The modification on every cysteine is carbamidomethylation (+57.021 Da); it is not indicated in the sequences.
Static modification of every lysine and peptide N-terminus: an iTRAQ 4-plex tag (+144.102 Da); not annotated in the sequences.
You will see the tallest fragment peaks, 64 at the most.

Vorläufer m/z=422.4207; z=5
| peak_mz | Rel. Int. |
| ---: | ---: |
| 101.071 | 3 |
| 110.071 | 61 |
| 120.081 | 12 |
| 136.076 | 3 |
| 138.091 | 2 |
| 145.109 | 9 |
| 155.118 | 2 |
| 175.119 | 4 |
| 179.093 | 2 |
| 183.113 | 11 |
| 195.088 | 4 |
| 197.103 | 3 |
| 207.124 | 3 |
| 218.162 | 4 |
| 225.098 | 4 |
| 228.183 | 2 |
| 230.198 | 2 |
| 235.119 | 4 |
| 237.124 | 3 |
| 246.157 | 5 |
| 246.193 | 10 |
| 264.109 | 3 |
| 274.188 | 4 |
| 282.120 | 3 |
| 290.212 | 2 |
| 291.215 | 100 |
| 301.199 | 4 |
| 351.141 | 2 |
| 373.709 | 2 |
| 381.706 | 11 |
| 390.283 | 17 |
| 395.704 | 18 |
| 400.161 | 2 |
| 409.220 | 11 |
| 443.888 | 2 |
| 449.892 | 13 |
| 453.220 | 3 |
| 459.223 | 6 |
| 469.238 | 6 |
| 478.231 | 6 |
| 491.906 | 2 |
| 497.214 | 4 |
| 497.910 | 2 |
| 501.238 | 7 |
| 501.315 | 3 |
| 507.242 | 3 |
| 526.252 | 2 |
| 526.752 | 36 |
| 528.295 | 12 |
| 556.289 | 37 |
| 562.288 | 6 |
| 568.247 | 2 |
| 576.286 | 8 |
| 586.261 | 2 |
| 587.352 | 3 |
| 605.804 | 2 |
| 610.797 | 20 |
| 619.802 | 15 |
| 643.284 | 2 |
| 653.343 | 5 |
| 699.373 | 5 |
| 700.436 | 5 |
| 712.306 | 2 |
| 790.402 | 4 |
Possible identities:
  TYFPHFDVSHGSAQVK (0.99)
Molecular formula: C92[13C]6H142N24[15N]2O26; Precursor mass error: -2.8 ppm; Cleavages seen: 14 of 15; Neutral mass: 2107.067 Da; Stretches of unproven order: A13-Q14
Explained peaks:
291.215: y1
110.071: H immonium
556.289: b3
526.752: b7^2
610.797: b9-H2O^2
395.704: b5^2
390.283: y2
619.802: b9^2
528.295: a3
120.081: F immonium
409.220: b2
145.109: tag ion
576.286: b8^2
469.238: b6^2
459.223: b10^3
478.231: b11^3
246.157: b1
653.343: b4
225.098: internal SH
497.214: internal PHFD
274.188: y1-NH3
235.119: internal PH
195.088: internal HG
790.402: b5
218.162: a1
264.109: internal SHG-H2O
197.103: internal SH-CO
101.071: Q immonium
501.315: y3-NH3
207.124: internal PH-CO
136.076: Y immonium
507.242: b12^3
282.120: internal SHG
400.161: internal HFD

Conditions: The biological material was derived from Mus musculus. Sample details: material: sperm; itraq mix: Cmtm4 knockout and wild type. Enzyme used for proteolysis: trypsin. The mass spectrometer used for acquisition was Q Exactive.